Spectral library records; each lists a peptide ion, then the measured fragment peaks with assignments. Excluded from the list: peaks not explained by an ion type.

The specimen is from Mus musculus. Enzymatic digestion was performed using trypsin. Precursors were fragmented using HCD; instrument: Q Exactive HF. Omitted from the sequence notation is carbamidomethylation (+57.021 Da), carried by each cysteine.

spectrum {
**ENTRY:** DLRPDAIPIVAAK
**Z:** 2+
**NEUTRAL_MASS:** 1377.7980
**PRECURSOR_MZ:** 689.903
129.102 (671) y1-H2O
130.086 (323) y1-NH3
147.112 (670) y1
183.148 (200) internal IP-CO
200.138 (119) y2-H2O
201.122 (146) a2
211.143 (204) internal IP
218.149 (600) y2
289.185 (475) y3
310.211 (162) internal PIV
385.218 (119) b3
388.254 (214) y4
439.738 (533) b8^2+
496.280 (131) b9^2+
545.814 (130) b10^2+
597.297 (179) b5
598.390 (198) y6
632.390 (442) y12^2+
668.334 (186) b6
781.417 (999) b7
963.559 (179) a9
991.554 (697) b9
994.589 (120) y10
1062.628 (189) a10
1090.621 (276) b10
1133.664 (150) y11-NH3
1161.658 (239) b11
1204.700 (126) a12
1232.696 (172) b12
}
Assignment confidence: 0.99

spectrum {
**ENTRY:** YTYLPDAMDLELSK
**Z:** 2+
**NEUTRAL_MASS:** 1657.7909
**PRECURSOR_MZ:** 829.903
129.102 (301) y1-H2O
130.086 (85) y1-NH3
136.075 (999) imm Y
147.112 (152) y1
173.128 (71) internal LS-CO
185.091 (53) internal PD-CO
201.123 (71) internal LS
213.086 (62) internal PD
234.144 (71) y2
237.122 (145) a2
247.106 (213) b2-H2O
265.117 (177) b2
284.123 (55) internal PDA
347.227 (46) y3
410.170 (360) b3-H2O
428.181 (85) b3
530.190 (82) internal PDAMD
559.772 (66) y10^2+
589.355 (68) y5
906.458 (74) y8
1118.536 (419) y10
}
Assignment confidence: 0.99

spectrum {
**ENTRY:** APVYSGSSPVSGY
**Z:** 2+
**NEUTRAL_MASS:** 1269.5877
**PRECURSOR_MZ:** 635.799
136.075 (699) imm Y
141.102 (99) a2
145.060 (145) internal SG
169.097 (119) b2
169.133 (171) internal PV-CO
182.080 (999) y1
197.128 (141) internal PV
239.101 (495) y2
266.148 (74) internal SPV-H2O
268.164 (79) b3
284.159 (80) internal SPV
326.133 (172) y3
360.190 (71) internal PVY
431.228 (59) b4
522.254 (67) y5
731.333 (286) b8-H2O
749.341 (203) b8
}
Assignment confidence: 0.99